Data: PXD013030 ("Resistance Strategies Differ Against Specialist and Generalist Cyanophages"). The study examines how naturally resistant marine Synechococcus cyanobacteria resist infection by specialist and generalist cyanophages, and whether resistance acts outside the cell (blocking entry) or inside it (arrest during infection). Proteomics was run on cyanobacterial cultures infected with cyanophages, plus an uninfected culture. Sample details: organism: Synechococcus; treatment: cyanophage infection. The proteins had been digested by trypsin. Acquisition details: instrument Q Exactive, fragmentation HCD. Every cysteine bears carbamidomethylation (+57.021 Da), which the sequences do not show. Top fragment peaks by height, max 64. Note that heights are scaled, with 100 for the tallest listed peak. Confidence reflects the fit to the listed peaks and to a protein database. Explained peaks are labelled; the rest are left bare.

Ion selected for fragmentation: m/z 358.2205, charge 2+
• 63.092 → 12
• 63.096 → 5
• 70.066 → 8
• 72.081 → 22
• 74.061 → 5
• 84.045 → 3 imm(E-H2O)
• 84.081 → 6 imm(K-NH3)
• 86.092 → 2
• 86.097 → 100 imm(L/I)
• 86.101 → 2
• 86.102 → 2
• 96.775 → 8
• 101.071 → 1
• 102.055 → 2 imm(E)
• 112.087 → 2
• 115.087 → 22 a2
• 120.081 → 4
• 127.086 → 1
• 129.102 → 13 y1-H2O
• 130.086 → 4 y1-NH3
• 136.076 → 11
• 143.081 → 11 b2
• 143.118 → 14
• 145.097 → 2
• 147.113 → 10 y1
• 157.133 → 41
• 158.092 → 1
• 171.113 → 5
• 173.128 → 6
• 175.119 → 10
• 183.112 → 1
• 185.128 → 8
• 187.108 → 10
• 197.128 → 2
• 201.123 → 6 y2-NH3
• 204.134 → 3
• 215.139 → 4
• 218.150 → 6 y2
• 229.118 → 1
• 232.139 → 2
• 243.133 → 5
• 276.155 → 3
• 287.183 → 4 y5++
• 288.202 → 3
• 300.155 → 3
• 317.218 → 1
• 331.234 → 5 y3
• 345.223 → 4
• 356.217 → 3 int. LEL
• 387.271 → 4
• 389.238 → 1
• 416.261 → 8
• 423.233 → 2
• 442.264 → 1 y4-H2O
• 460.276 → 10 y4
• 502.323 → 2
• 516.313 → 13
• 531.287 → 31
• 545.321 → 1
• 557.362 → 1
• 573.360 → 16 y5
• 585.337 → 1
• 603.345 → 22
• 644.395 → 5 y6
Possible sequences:
* AALELAK, 98%
Error: -1.6 ppm
Intensity explained: 43%
Cleavages seen: 6 of 6
Measured neutral mass: 714.426 Da
Order not fixed by the main ion series: none